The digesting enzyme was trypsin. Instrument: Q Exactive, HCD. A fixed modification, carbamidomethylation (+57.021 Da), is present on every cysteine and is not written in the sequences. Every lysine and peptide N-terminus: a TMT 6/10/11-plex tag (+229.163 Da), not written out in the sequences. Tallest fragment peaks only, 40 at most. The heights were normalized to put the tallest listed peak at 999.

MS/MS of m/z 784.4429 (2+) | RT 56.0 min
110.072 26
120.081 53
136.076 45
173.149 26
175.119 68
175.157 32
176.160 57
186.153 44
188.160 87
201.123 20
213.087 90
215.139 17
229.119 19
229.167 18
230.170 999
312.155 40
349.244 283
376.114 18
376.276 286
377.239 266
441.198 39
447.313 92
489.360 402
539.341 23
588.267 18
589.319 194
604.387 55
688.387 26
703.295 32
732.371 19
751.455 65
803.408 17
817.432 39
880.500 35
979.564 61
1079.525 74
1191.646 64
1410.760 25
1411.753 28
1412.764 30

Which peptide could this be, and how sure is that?
FPDVEFDIK
Confidence in the match: high, 99%

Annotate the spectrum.
376.28,y1
489.36,y2
604.39,y3
751.46,y4
880.50,y5
979.56,y6
1191.65,y8
377.24,b1
589.32,b3
688.39,b4
817.43,b5
1079.53,b7
349.24,a1
201.12,int VE-CO
213.09,int PD
229.12,int VE
312.16,int PDV
441.20,int PDVE
588.27,int PDVEF
703.30,int PDVEFD
120.08,F immonium
230.17,whole tag